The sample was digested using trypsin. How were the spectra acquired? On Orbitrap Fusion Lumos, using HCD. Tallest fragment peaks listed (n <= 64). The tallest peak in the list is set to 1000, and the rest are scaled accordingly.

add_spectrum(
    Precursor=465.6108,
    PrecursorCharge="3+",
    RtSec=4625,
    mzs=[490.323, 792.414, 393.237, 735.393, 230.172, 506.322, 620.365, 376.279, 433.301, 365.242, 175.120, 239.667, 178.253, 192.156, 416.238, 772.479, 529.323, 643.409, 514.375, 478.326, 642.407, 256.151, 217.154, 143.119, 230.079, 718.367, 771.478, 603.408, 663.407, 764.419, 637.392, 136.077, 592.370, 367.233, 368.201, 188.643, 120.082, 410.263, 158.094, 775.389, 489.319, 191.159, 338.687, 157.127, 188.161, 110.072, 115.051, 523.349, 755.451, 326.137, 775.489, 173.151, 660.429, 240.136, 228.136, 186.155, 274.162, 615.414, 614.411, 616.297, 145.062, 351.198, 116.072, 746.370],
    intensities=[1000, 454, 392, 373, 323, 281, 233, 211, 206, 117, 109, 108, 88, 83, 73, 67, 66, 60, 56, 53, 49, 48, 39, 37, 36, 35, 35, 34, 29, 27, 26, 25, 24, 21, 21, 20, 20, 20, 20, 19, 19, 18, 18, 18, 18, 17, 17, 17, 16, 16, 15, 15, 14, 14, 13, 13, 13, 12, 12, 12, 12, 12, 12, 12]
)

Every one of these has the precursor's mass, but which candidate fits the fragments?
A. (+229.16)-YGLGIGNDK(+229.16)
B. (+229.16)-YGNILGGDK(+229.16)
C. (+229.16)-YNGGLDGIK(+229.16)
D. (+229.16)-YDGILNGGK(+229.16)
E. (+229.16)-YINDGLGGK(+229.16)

Candidate E, (+229.16)-YINDGLGGK(+229.16). Matched b and y ions: 4 for A, 3 for B, 3 for C, 6 for D and 12 for E.

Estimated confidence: 99%
Peaks accounted for:
mz,ion
115.051,int. GG
136.077,imm(Y)
188.643,y1++
217.154,y2++
228.136,int. IN
230.079,int. ND
230.172,intact tag
365.242,a1
376.279,y1
393.237,b1
433.301,y2
478.326,a2
490.323,y3
506.322,b2
592.370,a3
603.408,y4
620.365,b3
643.409,y5-NH3
660.429,y5
718.367,b4-NH3
735.393,b4
764.419,a5
775.389,b5-NH3
792.414,b5